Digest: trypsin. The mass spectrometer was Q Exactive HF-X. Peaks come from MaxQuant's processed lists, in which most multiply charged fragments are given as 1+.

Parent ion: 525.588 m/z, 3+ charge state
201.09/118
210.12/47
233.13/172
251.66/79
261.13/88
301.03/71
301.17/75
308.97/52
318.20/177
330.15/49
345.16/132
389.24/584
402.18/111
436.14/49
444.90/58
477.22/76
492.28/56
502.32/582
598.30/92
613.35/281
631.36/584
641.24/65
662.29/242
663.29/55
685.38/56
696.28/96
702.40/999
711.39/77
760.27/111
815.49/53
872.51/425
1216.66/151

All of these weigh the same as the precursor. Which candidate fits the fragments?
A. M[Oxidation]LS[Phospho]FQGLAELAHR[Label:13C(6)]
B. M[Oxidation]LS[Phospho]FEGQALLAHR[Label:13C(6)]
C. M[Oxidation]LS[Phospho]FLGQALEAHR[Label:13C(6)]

Candidate A.

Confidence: near certain, 99%
What each peak is: 201.09: internal AE, 233.13: a2, 251.66: y4^2+, 261.13: b2, 301.17: y2-NH3, 318.20: y2, 330.15: b3-H3PO4, 389.24: y3, 477.22: b4-H3PO4, 492.28: y9-NH3^2+, 502.32: y4, 613.35: y5-H2O, 631.36: y5, 662.29: b6-H3PO4, 685.38: y6-NH3, 696.28: b6-CH4SO, 702.40: y6, 760.27: b6, 815.49: y7, 872.51: y8, 1216.66: y11-H3PO4